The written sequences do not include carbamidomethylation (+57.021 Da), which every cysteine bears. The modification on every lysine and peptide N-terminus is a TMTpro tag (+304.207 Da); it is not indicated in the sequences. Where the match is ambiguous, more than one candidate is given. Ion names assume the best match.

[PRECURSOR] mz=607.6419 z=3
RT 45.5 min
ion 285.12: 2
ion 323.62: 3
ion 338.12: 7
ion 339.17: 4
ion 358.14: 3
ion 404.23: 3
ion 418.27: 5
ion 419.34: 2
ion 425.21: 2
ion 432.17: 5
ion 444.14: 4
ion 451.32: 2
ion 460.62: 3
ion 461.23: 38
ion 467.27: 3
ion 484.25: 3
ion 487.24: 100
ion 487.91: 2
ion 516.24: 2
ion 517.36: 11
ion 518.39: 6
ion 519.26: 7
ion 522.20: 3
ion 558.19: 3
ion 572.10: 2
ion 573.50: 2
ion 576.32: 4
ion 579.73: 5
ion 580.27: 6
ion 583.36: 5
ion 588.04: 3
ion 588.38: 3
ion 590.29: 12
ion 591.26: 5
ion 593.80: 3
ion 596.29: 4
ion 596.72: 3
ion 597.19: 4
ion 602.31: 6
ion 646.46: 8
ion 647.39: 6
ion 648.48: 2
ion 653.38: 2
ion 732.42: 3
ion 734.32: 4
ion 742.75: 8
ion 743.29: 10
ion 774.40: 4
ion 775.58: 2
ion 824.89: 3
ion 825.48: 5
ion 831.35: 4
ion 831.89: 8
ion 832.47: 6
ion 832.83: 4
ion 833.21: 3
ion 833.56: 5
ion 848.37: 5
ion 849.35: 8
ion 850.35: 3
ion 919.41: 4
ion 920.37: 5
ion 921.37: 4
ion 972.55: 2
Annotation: 338.12 -> y2; 467.27 -> y3; 848.37 -> y6; 919.41 -> y7; 418.27 -> b1; 517.36 -> b2; 646.46 -> b3; 774.40 -> b4; 487.24 -> b6++; 775.58 -> b4 isotope
Sequence: IVEQQADEHEYR (prob. 0.99)
Precursor error: +0.7 ppm; Intensity explained: 36%; Bonds covered: 8 of 11; Source protein: Putative sporulation protein K (KY5_0841, A0A291Q2A6); Precursor neutral mass: 1819.904 Da; Order not shown by the fragments: D7-H9, Y11-R12

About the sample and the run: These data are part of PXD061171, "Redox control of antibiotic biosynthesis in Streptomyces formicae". Species sampled: Streptomyces formicae. Experimental condition: material: whole-cell biomass; medium: SFM agar; time: 5 days growth. Enzyme: trypsin. These are CID spectra acquired on Orbitrap Eclipse. Fragment masses are of low resolution, good to about 0.5 m/z.